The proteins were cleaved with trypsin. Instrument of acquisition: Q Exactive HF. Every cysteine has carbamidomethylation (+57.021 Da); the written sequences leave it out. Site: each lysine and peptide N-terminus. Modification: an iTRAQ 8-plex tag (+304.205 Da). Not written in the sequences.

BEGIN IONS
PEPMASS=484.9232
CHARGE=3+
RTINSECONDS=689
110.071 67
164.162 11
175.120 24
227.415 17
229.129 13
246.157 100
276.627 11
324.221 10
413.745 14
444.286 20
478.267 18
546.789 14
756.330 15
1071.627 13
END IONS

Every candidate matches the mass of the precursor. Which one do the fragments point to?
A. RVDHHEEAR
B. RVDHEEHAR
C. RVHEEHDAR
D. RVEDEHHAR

C, which is RVHEEHDAR. Matched b and y fragment ions: 2 for A, 2 for B, 6 for C and 2 for D.

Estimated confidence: confident, 99%
Interpreted peaks: y_1+ = 175.12, y_2+ = 246.16, y_6+ = 756.33, b_4++ = 413.75, b_5++ = 478.27, b_6++ = 546.79, y_2-NH3+ = 229.13, H immonium = 110.07